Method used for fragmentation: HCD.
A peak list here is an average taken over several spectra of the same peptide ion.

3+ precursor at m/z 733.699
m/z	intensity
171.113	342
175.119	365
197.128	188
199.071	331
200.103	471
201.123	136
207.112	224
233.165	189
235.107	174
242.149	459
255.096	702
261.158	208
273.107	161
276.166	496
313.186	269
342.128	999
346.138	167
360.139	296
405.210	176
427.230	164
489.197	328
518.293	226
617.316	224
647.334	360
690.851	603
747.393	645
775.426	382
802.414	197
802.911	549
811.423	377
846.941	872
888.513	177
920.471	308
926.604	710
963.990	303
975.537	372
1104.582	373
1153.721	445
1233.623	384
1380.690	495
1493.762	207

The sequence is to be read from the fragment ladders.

Precursor neutral mass is 2198.075 Da (m/z 733.699, charge state 3+).

For the y series, read from the C-terminus and start from water plus a proton (19.018):
y1 175.119: +156.101 = R
y2 276.166: +101.047 = T
y3 405.210: +129.044 = E
y4 518.293: +113.083 = L/I
y5 647.334: +129.041 = E
y6 775.426: +128.092 = K
y7 888.513: +113.087 = L/I
y8 975.537: +87.024 = S
y9 1104.582: +129.045 = E
y10 1233.623: +129.041 = E
y11 1380.690: +147.067 = F
y12 1493.762: +113.072 = L/I
Whole peptide (MH+) minus the last y ion: 705.32 = an unread stretch

With a proton (1.007) as the starting point, the b ladder from the N-terminus reads:
b? 273.107: +272.100 = an unread stretch
b? 360.139: +87.032 = S

From b 360.139, y 1493.762 and the neutral mass: 346.19 = an unread stretch

Together the steps give [gap 272.100]S[gap 346.19]LFEESLKELETR, with each open stretch written as its mass. Leu and Ile weigh the same, so both are written L.

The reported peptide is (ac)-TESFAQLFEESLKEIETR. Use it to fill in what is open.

(ac)-TE weighs 272.101, for the gap of 272.100.
FAQ weighs 346.164, for the gap of 346.19.
Whole peptide: calculated 2198.074 Da, measured 2198.075.

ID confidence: firm, 99%
Assigned peaks: 175.119 y1; 200.103 AQ internal; 201.123 SL internal; 207.112 SF-CO internal; 233.165 LF-CO internal; 235.107 SF internal; 242.149 QL internal; 255.096 b2-H2O; 261.158 LF internal; 273.107 b2; 276.166 y2; 313.186 AQL internal; 342.128 b3-H2O; 360.139 b3; 405.210 y3; 489.197 b4-H2O; 518.293 y4; 617.316 y10(2+); 647.334 y5; 690.851 y11(2+); 747.393 y12(2+); 775.426 y6; 802.414 y13-H2O(2+); 802.911 y13-NH3(2+); 811.423 y13(2+); 846.941 y14(2+); 888.513 y7; 920.471 y15(2+); 963.990 y16(2+); 975.537 y8; 1104.582 y9; 1233.623 y10; 1380.690 y11; 1493.762 y12